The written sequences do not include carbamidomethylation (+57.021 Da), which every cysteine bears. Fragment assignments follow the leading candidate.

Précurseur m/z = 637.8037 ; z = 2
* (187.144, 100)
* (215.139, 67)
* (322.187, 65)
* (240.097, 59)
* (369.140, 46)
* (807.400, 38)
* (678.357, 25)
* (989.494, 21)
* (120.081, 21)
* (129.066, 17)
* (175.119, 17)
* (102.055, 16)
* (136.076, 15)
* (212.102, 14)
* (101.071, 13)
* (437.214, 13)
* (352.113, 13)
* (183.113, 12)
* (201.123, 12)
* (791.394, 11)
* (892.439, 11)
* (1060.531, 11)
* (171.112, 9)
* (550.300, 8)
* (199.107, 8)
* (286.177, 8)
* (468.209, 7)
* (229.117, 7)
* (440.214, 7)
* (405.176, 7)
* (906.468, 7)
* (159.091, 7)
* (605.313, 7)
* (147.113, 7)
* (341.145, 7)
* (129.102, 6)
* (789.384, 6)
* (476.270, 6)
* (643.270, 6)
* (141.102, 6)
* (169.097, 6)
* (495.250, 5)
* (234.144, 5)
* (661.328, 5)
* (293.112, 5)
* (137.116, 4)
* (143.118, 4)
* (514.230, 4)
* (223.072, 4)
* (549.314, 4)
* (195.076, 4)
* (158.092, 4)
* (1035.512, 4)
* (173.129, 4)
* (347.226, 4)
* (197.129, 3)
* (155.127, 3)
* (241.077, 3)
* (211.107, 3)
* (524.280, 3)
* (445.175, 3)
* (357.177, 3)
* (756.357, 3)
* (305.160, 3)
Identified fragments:
- 175.119: y_1
- 322.187: y_2
- 437.214: y_3
- 550.300: y_4
- 678.357: y_5
- 807.400: y_6
- 906.468: y_7
- 1035.512: y_8
- 240.097: b_2
- 369.140: b_3
- 468.209: b_4
- 158.092: y_1-NH3
- 305.160: y_2-NH3
- 661.328: y_5-NH3
- 789.384: y_6-H2O
- 223.072: b_2-NH3
- 352.113: b_3-NH3
- 212.102: a_2
- 341.145: a_3
- 440.214: a_4
- 201.123: int(EV-CO)
- 211.107: int(EV-H2O)
- 229.117: int(EV)
- 357.177: int(QEV)
- 101.071: Q immonium
- 102.055: E immonium
- 120.081: F immonium
Proposed peptide: [Gln->pyro-Glu]-QQEVEQLDFR
Estimated probability: 99%
Theoretical neutral mass: 1273.5939 Da; Precursor mass error: -0.8 ppm; Intensity explained: 51%; Bond coverage: 8 of 9; From protein: Myosin light chain kinase, smooth muscle (MYLK, Q15746); Protein positions: 889-898

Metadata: The sample under study is from Homo sapiens. Digest: trypsin. Which fragmentation method? HCD.